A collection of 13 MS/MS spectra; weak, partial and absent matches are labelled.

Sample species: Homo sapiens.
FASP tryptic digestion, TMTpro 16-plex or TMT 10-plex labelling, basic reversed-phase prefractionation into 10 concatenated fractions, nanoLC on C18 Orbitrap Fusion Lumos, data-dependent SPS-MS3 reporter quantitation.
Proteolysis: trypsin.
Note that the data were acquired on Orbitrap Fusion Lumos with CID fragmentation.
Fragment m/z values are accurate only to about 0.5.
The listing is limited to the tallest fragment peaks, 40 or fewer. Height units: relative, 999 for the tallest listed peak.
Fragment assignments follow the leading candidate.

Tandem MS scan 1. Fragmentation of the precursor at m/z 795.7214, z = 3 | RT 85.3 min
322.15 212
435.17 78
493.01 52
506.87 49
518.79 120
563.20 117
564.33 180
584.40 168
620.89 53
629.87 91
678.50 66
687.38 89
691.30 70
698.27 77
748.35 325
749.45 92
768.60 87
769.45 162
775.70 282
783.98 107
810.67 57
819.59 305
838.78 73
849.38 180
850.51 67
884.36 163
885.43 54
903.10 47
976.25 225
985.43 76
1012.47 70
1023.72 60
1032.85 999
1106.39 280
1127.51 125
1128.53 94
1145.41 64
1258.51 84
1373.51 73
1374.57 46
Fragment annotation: y2 = 322.15; y3 = 435.17; y8++ = 506.87; y4 = 563.20; y9++ = 564.33; y10++ = 620.89; b7++ = 629.87; b8++ = 687.38; y5 = 691.30; b3 = 698.27; y6 = 748.35; y6 iso1 = 749.45; b9++ = 768.60; b10++ = 819.59; b11-H2O++ = 838.78; y7 = 849.38; y7 iso1 = 850.51; b4 = 884.36; b4 iso1 = 885.43; b13++ = 976.25; b5 = 985.43; y8 = 1012.47; b14++ = 1032.85; b15++ = 1106.39; y9 = 1127.51; y9 iso1 = 1128.53; b6 = 1145.41; b7 = 1258.51; b8 = 1373.51; b8 iso1 = 1374.57
Assignment: [TMTpro]-TEYWTC[Carbamidomethyl]IDYTGQQLFR
How sure: 99%
Chemical formula: C102[13C]7H158N24[15N]2O32S; Observed mass: 2384.142 Da

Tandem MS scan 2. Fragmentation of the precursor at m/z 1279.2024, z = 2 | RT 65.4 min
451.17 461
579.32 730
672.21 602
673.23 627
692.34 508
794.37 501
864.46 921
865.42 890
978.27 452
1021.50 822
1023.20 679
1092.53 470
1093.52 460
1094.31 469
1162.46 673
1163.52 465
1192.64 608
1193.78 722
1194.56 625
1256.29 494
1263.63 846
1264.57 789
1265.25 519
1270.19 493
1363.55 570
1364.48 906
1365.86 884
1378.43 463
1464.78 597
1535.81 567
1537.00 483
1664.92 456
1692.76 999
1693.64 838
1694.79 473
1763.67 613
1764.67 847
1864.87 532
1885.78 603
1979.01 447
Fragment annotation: y1 = 451.17; y2 = 579.32; b3 = 672.21; y3 = 692.34; y5 = 864.46; b6 = 1021.50; b7 = 1092.53; y9 = 1192.64; y10 = 1263.63; y10 iso1 = 1264.57; b10 = 1363.55
Assignment: [TMTpro]-TEHGYEASIAGSAIATLQK[TMTpro] isolated at M+2
How sure: 65%
Also possible: [TMTpro]-TEHGYEASIAGSAIATLQ[Deamidated]K[TMTpro] isolated at M+1 35%
Observed mass: 2556.390 Da (M+2 peak)

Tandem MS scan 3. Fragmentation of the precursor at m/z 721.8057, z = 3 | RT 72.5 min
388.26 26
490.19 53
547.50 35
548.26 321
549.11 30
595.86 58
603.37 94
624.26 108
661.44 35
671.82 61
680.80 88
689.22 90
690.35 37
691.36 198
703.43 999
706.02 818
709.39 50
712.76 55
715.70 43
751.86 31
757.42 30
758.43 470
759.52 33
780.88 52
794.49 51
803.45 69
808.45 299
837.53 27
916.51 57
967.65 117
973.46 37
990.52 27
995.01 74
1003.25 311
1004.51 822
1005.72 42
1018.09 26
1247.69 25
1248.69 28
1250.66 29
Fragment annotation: b2 = 490.19; y2 = 548.26; y2 iso1 = 549.11; y5++ = 595.86; b3 = 603.37; y6++ = 624.26; y3 = 661.44; y7++ = 680.80; b4 = 690.35; b8++ = 703.43; b9++ = 751.86; y4 = 758.43; y4 iso1 = 759.52; y9++ = 780.88; b5 = 803.45; b10++ = 808.45; y10++ = 837.53; b6 = 916.51; b7 = 973.46; y6 = 1247.69
Assignment: [TMTpro]-NAISILGK[TMTpro]PLPK[TMTpro]
How sure: 99%
Chemical formula: C82[13C]21H178N18[15N]6O24; Observed mass: 2162.395 Da

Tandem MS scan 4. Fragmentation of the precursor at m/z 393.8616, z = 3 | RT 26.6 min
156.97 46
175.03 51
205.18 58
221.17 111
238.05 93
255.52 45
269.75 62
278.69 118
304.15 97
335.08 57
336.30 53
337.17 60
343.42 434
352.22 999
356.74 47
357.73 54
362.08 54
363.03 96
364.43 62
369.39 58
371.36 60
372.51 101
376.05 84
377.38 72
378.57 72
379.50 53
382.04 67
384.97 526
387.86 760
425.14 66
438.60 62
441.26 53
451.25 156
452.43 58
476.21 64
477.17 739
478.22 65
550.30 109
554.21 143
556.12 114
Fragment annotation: y1 = 175.03; y3++ = 221.17; y4++ = 278.69; y2 = 304.15; y5++ = 352.22; b1 = 362.08; precursor-H2O+++ = 387.86; b5++ = 438.60; y3 = 441.26; b2 = 477.17; b2 iso1 = 478.22; y4 = 556.12
Assignment: [TMTpro]-GDFN[Deamidated]HER
How sure: 95%
Chemical formula: C44[13C]7H75N13[15N]2O17; Observed mass: 1178.563 Da

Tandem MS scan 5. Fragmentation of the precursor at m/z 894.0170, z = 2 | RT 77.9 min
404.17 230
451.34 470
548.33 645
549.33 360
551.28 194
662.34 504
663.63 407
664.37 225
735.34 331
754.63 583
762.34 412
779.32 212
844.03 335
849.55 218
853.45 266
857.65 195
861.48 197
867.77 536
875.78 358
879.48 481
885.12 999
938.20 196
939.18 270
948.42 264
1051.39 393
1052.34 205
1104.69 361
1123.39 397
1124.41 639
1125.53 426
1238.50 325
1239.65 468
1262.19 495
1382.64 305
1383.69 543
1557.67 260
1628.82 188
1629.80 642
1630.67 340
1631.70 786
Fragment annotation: b1 = 404.17; y1 = 451.34; y2 = 548.33; b2 = 551.28; b3 = 664.37; b4 = 735.34; y5 = 938.20; y6 = 1051.39; y6 iso1 = 1052.34; b7 = 1123.39; b8 = 1238.50; y9 = 1382.64
Assignment: [TMTpro]-VFLALC[Carbamidomethyl]DN[Deamidated]PK[TMTpro] isolated at M+1
How sure: 70%
Also possible: [TMTpro]-VFLALC[Carbamidomethyl]DNPK[TMTpro] isolated at M+2 20%
Observed mass: 1786.019 Da (M+1 peak)

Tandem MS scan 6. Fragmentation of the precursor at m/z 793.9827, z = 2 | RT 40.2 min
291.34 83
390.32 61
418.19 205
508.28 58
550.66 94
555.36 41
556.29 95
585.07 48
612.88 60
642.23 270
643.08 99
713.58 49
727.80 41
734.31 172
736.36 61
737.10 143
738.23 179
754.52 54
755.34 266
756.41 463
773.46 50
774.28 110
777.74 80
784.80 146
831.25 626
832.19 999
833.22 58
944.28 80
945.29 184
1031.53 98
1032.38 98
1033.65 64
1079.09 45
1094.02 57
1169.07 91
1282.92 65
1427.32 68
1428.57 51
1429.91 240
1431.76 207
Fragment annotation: a1 = 390.32; b1 = 418.19; y2 = 508.28; b2 = 555.36; b3 = 642.23; b3 iso1 = 643.08; y4 = 734.31; b4 = 755.34; y5 = 831.25; y7 = 1031.53
Assignment: [TMTpro]-IHSLPPEGK[TMTpro] isolated at M+1
How sure: 99%
Chemical formula: C60[13C]14H122N14[15N]4O19; Observed mass: 1585.951 Da (M+1 peak)

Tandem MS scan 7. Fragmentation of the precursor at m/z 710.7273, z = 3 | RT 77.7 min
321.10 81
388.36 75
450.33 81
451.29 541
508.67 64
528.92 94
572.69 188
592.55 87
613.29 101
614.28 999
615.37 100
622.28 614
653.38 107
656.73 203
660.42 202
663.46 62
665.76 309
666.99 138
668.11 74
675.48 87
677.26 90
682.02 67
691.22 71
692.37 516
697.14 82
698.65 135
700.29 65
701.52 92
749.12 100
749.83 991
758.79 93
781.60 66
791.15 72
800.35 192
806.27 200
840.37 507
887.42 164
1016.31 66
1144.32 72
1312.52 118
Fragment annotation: y1 = 451.29; b7++ = 508.67; b8++ = 572.69; b9-H2O++ = 613.29; y2 = 614.28; y2 iso1 = 615.37; b9++ = 622.28; b10-H2O++ = 656.73; b10++ = 665.76; b4 = 677.26; b11-H2O++ = 749.83; b11++ = 758.79; y3 = 800.35; b5 = 806.27; b12++ = 840.37; y4 = 887.42; b10-H2O = 1312.52
Assignment: [TMTpro]-IN[Deamidated]GSEPLQVSWYK[TMTpro]
How sure: 95%
Chemical formula: C86[13C]14H154N18[15N]4O28; Observed mass: 2129.160 Da

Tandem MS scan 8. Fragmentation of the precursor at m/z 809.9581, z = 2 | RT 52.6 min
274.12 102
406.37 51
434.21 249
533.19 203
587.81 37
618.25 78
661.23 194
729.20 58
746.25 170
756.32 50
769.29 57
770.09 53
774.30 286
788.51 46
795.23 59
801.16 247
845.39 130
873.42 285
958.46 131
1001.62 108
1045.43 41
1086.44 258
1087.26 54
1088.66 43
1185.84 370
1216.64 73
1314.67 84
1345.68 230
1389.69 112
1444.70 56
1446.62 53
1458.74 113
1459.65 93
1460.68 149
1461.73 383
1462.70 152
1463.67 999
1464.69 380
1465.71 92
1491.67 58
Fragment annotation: y2 = 274.12; a1 = 406.37; b1 = 434.21; b2 = 533.19; y6 = 618.25; b3 = 661.23; y7-NH3 = 729.20; y7 = 746.25; b4-H2O = 756.32; b4 = 774.30; precursor-H2O++ = 801.16; y8 = 845.39; b5 = 873.42; y9 = 958.46; b6 = 1001.62; y10 = 1086.44; y10 iso1 = 1087.26; b7 = 1088.66; y11 = 1185.84; b9 = 1216.64; b10 = 1345.68; b11 = 1444.70
Assignment: [TMTpro]-Q[Deamidated]VQLVQSGAEVR
How sure: 99%
Chemical formula: C63[13C]7H120N18[15N]2O23; Observed mass: 1617.902 Da

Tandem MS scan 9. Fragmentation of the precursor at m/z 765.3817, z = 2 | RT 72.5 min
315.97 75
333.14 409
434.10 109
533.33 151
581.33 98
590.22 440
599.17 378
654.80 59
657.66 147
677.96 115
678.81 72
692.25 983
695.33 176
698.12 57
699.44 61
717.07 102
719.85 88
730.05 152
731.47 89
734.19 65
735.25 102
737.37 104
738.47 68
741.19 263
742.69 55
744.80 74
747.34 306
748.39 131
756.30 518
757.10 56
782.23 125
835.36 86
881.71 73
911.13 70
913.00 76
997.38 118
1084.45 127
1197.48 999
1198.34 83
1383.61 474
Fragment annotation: y2-NH3 = 315.97; y2 = 333.14; b1 = 434.10; y4 = 533.33; b3 = 695.33; precursor-H2O++ = 756.30; b4 = 782.23; y8 = 835.36; b7 = 997.38; b8 = 1084.45; b9 = 1197.48; b9 iso1 = 1198.34; b10 = 1383.61
Assignment: [TMTpro]-ENFSGGTSLWQ
How sure: 99%
Chemical formula: C62[13C]7H101N15[15N]2O22; Observed mass: 1528.749 Da

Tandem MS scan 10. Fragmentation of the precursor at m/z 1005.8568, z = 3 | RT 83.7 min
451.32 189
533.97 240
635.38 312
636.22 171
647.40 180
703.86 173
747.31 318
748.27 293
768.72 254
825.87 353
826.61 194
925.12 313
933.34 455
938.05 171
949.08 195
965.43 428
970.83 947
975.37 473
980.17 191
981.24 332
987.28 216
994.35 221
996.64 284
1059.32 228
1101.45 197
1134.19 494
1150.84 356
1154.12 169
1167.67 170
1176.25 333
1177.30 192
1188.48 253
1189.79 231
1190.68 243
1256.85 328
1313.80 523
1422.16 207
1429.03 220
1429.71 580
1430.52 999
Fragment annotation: b4++ = 533.97; b6++ = 647.40; b7++ = 703.86; b8++ = 768.72; b9++ = 825.87; b11++ = 933.34; y16++ = 975.37; b16++ = 1256.85
Assignment: [TMTpro]-K[TMTpro]TLDQVLEDVDQC[Carbamidomethyl]C[Carbamidomethyl]QALSQR isolated at M+1
How sure: 85%
Chemical formula: C113[13C]14H214N32[15N]4O43S2; Observed mass: 3014.549 Da (M+1 peak)

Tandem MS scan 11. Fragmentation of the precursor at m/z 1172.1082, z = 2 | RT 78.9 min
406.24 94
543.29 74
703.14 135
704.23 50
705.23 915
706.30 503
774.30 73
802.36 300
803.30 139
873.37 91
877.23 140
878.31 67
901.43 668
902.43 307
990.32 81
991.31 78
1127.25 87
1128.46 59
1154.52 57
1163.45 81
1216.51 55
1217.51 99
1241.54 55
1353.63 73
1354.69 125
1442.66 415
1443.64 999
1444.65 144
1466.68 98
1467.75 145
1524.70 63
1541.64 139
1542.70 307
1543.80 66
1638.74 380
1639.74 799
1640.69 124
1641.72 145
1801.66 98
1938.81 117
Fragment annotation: b1 = 406.24; b2 = 543.29; b3 = 703.14; b3 iso1 = 704.23; y5 = 705.23; y5 iso1 = 706.30; a4 = 774.30; b4 = 802.36; b4 iso1 = 803.30; a5 = 873.37; y7 = 877.23; y7 iso1 = 878.31; b5 = 901.43; b5 iso1 = 902.43; y8 = 990.32; y10 = 1216.51; b9 = 1353.63; y12 = 1442.66; b10 = 1466.68; y13-NH3 = 1524.70; y13 = 1541.64; b12 = 1638.74; y14 = 1640.69; y14 iso1 = 1641.72
Assignment: [TMTpro]-THC[Carbamidomethyl]VVPELIIGN[Deamidated]GYYFR
How sure: 98%
Chemical formula: C102[13C]7H164N24[15N]2O29S; Observed mass: 2342.202 Da

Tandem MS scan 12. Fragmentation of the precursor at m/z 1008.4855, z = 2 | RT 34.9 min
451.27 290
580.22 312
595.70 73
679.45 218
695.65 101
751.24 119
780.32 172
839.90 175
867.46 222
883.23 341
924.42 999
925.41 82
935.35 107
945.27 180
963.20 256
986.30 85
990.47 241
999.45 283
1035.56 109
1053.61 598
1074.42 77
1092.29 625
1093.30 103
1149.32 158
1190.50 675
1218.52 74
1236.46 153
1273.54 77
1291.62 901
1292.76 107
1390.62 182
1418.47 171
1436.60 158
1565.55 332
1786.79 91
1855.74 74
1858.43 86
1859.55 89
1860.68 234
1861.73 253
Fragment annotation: y1 = 451.27; y2 = 580.22; y8++ = 595.70; y3 = 679.45; y10++ = 695.65; y4 = 780.32; y12++ = 839.90; y5 = 867.46; y13++ = 883.23; y6 = 924.42; y6 iso1 = 925.41; a8 = 935.35; b8-H2O = 945.27; b8 = 963.20; precursor-H2O++ = 999.45; y7-H2O = 1035.56; y7 = 1053.61; b9-H2O = 1074.42; b9 = 1092.29; b9 iso1 = 1093.30; b10 = 1149.32; y8 = 1190.50; b11-H2O = 1218.52; b11 = 1236.46; y9-H2O = 1273.54; y9 = 1291.62; y9 iso1 = 1292.76; y10 = 1390.62; b13-H2O = 1418.47; b13 = 1436.60; b14 = 1565.55
Assignment: SYSC[Carbamidomethyl]QVTHEGSTVEK[TMTpro]
How sure: 99%
Chemical formula: C78[13C]7H135N21[15N]2O31S; Observed mass: 2014.956 Da

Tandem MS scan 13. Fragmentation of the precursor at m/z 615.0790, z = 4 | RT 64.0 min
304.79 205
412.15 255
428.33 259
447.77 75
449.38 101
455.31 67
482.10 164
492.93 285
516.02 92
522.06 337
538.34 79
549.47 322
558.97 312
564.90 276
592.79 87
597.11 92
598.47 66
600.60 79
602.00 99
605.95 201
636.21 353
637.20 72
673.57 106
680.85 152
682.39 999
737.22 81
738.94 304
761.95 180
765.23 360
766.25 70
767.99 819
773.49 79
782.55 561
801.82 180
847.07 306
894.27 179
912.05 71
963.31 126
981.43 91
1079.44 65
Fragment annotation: y7+++ = 412.15; y4++ = 428.33; b5++ = 447.77; y5++ or y9+++ = 492.93; y10+++ = 522.06; y6++ = 549.47; y11+++ = 564.90; b3 = 636.21; b3 iso1 = 637.20; b9++ = 680.85; y8++ = 682.39; y9++ = 738.94; b14+++ = 761.95; b4 = 765.23; b4 iso1 = 766.25; y10-H2O++ = 773.49; y10++ = 782.55; b11++ = 801.82; y11++ = 847.07; b5 = 894.27; b6-H2O = 963.31; b6 = 981.43; y6-H2O = 1079.44
Assignment: [TMTpro]-N[Ammonia-loss]AYEESLEHLETFK[TMTpro]R
How sure: 70%
Observed mass: 2456.287 Da